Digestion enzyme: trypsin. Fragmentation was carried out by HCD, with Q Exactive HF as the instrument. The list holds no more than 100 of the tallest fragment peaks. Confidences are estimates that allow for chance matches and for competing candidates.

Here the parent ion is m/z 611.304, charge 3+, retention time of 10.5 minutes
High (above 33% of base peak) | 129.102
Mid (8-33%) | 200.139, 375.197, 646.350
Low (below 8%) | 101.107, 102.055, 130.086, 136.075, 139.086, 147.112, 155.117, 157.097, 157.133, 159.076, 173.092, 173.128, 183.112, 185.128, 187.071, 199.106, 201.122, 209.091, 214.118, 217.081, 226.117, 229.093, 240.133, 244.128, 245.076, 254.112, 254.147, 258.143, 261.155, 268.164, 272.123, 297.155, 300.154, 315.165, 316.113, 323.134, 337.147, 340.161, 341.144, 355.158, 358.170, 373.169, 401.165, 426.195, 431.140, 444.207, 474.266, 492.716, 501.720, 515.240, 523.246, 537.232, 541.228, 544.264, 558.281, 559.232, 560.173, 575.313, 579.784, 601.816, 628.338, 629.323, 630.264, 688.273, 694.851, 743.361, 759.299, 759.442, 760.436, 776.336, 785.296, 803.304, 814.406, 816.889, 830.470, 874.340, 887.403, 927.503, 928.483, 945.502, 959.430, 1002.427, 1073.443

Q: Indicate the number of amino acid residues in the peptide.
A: 17 residues long.

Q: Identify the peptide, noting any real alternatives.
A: AKDEADEKDAIATVNNK
Chance of being right: 0.99
Other possibilities: none in contention

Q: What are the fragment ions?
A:
147.112,y1
261.155,y2
375.197,y3
474.266,y4
575.313,y5
646.350,y6
830.470,y8
945.502,y9
601.816,y11^2
694.851,y13^2
816.889,y15^2
200.139,b2
315.165,b3
444.207,b4
515.240,b5
630.264,b6
887.403,b8
1002.427,b9
501.720,b9^2
129.102,y1-H2O
130.086,y1-NH3
244.128,y2-NH3
358.170,y3-NH3
558.281,y5-NH3
628.338,y6-H2O
629.323,y6-NH3
183.112,b2-NH3
297.155,b3-H2O
426.195,b4-H2O
492.716,b9-H2O^2
300.154,int. DAI
316.113,int. DEA
355.158,int. KDE-H2O
373.169,int. KDE
431.140,int. DEAD
101.107,immonium K
102.055,immonium E